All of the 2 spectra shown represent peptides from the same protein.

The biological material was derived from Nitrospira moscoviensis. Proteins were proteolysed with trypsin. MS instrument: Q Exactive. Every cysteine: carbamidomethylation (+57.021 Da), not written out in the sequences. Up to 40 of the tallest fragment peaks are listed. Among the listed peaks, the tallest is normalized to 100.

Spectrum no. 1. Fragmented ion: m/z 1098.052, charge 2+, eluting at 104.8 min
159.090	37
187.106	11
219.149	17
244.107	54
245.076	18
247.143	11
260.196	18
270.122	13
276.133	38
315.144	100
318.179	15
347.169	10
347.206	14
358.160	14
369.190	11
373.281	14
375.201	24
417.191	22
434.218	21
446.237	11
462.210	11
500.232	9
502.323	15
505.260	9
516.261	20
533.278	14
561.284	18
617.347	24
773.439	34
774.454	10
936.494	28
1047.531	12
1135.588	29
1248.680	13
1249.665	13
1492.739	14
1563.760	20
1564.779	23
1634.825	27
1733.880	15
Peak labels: Imm-W (159.090), int. FV-CO (219.149), b2+ (244.107), int. DE (245.076), int. FV (247.143), y2+ (260.196), int. GAF (276.133), b3+ (315.144), int. AFV (318.179), int. DEL (358.160), y3+ (373.281), int. GAFV (375.201), a4+ (434.218), b4+ (462.210), y4+ (502.323), b5+ (561.284), y5+ (617.347), y7+ (773.439), y8+ (936.494), y9-NH3+ (1047.531), y10+ (1135.588), y11+ (1248.680), y13+ (1492.739), y14+ (1563.760), y15+ (1634.825), y16+ (1733.880)
Peptide candidates:
* WGAFVAADELAQYGVDELLK (confident)

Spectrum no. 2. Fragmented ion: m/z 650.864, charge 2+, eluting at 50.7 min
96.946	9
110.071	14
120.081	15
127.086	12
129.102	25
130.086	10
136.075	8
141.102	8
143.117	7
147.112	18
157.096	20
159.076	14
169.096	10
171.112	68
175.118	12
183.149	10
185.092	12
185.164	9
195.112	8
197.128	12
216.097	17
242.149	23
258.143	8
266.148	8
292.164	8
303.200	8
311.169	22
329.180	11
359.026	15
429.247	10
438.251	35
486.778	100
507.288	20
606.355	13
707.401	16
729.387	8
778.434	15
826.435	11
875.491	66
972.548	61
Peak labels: Imm-F (120.081), y1-H2O+ (129.102), y1-NH3+ (130.086), int. PA-CO (141.102), a2+ (143.117), y1+ (147.112), int. VG (157.096), int. AS (159.076), int. PA (169.096), b2+ (171.112), int. SP (185.092), int. PP (195.112), int. GAS (216.097), b3+ (242.149), int. TVG (258.143), int. PPA (266.148), y3+ (303.200), b4-H2O+ (311.169), b4+ (329.180), y9-H2O++ (429.247), y9++ (438.251), y10++ (486.778), y5+ (507.288), y6+ (606.355), y7+ (707.401), y8+ (778.434), y9+ (875.491), y10+ (972.548)
Peptide candidates:
* LGASPPATVGFGVK (confident)

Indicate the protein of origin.
Lipoprotein (NITMOv2_0841, A0A0K2G8H7).

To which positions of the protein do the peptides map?
LGASPPATVGFGVK (170-183), WGAFVAADELAQYGVDELLK (215-234).

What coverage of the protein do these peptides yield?
Coverage 14% (34/244 residues).